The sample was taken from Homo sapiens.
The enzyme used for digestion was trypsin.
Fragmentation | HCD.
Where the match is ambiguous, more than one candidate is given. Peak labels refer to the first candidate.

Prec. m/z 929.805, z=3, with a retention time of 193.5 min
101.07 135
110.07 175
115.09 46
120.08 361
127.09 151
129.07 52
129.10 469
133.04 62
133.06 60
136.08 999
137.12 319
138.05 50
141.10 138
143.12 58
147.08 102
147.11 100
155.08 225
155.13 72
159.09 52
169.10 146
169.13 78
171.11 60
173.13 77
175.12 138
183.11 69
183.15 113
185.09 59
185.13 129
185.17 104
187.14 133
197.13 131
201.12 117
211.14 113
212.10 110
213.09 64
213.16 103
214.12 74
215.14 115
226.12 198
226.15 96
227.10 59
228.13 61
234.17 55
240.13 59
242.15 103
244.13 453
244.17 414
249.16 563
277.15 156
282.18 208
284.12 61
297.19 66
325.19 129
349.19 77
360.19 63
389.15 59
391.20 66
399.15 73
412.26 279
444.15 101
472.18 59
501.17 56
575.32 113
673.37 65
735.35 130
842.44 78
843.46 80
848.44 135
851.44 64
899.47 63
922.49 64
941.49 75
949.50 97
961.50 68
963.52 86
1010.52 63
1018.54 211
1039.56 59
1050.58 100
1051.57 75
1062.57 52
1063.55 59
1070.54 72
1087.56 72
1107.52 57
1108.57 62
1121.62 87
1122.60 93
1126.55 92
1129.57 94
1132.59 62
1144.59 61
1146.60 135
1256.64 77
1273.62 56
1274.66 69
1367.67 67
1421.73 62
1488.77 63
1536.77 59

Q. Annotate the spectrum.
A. y1+ 147.11; y2+ 244.17; y4+ 412.26; y5+ 575.32; y6+ 735.35; y7+ 848.44; y9+ 1018.54; y10+ 1146.60; y13+ 1536.77; y14++ 842.44; y16++ 949.50; y18++ 1063.55; b2+ 277.15; y1-H2O+ 129.10; y2-H2O+ 226.15; y3-H2O+ 297.19; y10-NH3+ 1129.57; b17-H2O++ 961.50; a2+ 249.16; int(GPA) 226.12; int(C(cam)DL) 389.15; int(DFK) 391.20; int(PAC(cam)D) 444.15; immonium Q 101.07; immonium F 120.08; immonium C(cam) 133.04; immonium Y 136.08

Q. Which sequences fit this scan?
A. YLGPAC(cam)DLTLFDFKQGILC(cam)YPAPK
Reliability: 99%
Other contenders: none